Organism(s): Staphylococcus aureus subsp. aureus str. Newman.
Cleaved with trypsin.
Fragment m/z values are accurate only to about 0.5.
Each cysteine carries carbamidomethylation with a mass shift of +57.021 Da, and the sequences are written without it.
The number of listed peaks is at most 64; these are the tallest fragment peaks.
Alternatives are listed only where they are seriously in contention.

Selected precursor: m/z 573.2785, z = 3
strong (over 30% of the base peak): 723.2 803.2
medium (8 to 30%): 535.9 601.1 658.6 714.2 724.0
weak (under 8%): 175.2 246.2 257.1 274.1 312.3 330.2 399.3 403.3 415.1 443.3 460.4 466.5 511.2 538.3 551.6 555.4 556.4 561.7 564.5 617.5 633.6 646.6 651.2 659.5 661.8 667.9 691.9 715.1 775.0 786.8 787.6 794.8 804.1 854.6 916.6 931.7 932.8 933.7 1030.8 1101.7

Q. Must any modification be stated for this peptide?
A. No, none to report.

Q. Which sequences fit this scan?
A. LCEDVAVYNHQIEK
Est. probability: 0.99

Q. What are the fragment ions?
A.
ion	m/z
y12²⁺	723.2
y13²⁺	803.2
y11²⁺	658.6
y12-H2O²⁺ or y12-NH3²⁺	714.2
y10²⁺	601.1
y13³⁺	535.9
b2	274.1
y9²⁺	551.6
y7²⁺	466.5